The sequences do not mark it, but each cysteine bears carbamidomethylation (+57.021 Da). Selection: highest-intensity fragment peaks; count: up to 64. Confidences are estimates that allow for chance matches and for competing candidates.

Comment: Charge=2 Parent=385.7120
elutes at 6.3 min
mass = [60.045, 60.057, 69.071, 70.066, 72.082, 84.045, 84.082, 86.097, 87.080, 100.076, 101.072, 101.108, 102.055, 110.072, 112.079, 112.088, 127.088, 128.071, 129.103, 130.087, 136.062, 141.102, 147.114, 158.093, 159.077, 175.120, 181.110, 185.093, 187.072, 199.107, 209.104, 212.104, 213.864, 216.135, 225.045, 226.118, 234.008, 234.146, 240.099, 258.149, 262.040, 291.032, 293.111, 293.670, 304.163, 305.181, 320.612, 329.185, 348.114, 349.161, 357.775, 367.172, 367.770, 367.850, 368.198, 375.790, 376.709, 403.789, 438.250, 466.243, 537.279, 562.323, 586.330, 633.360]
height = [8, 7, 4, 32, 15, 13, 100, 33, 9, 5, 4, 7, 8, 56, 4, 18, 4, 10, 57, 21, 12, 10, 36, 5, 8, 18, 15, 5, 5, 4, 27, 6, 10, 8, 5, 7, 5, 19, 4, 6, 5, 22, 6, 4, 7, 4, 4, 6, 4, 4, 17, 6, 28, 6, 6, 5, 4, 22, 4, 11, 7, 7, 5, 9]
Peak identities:
y1 +K 147.114
y2 +S 234.146
y3 +A 305.181
y6 +SAV 562.323
y7 +A 633.360
b2 +HA 209.104
b4 +SA 367.172
b5 +V 466.243
b6 +A 537.279
y1-H2O 129.103
y1-NH3 130.087
y2-H2O 216.135
b4-H2O 349.161
a2 181.110
a5 438.250
prec-H2O^2 376.709
int. ASAV 329.185
S immonium 60.045
V immonium 72.082
K-NH3 immonium 84.082
K immonium 101.108
H immonium 110.072
Peptide call: HASAVASK [99%]
Modified residues: none; Elemental formula: C32H55N11O11; Calculated mass: 769.4083 Da; Mass error: +1.5 ppm; Cleavages seen: 6 of 7; Protein: FMR1-interacting protein NUFIP2 (NUFIP2, Q7Z417); Location: 323-330; Measured neutral mass: 769.409 Da; Order not shown by the fragments: S3-A4

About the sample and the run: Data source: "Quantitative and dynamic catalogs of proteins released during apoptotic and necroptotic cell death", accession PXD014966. The sample derives from Homo sapiens. Recorded for this sample: time: 7 h; method: label-free. Proteolytic enzyme: trypsin. Peptide fragmentation: HCD.